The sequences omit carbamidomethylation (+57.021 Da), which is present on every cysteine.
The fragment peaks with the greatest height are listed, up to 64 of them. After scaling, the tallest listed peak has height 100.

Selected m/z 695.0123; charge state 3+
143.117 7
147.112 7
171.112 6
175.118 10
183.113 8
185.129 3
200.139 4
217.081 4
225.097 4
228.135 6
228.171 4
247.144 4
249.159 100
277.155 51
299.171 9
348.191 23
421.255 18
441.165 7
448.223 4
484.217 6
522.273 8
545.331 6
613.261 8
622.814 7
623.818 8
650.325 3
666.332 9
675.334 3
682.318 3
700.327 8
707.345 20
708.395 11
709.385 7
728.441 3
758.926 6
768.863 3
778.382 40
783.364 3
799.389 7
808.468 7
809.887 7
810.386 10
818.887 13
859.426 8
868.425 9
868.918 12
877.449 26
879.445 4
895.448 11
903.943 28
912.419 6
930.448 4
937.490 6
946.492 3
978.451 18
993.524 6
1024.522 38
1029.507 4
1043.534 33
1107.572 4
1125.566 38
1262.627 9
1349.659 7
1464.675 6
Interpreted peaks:
- 249.16: a2
- 277.16: b2
- 778.38: y7
- 1024.52: y9
- 1125.57: y10
- 903.94: y17^2
- 877.45: y8
- 348.19: b3
- 707.35: y6
- 421.26: y3
- 818.89: y15^2
- 810.39: y15-H2O^2 13C
- 175.12: y1
- 666.33: y12-H2O^2
- 868.43: y16^2
- 1262.63: y11
- 143.12: int. AV-CO
- 622.81: y11-H2O^2
- 809.89: y15-H2O^2
- 1349.66: y12
- 1464.68: y13
- 171.11: int. AV
- 228.14: int. VAG
- 225.10: int. SH
- 247.14: int. FV
- 675.33: y12^2
- 650.33: y5
- 185.13: int. LA
Candidates, best first:
1) YLAVTADSHTFVAGNDVFR - very strong, 99%
Mods: none
Organism: Bdellovibrio bacteriovorus
Observed mass: 2082.015 Da
Order taken from the database: Y1-L2, T5-A6, N15-D16, V17-F18

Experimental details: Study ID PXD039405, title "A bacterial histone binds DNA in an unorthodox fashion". Sample conditions: organism: Bdellovibrio bacteriovorus; material: cells; extract: whole cell extract; method: Q Exactive, HCD, 120 min gradient. The peptides come from proteins digested with trypsin. Fragmentation mode: HCD.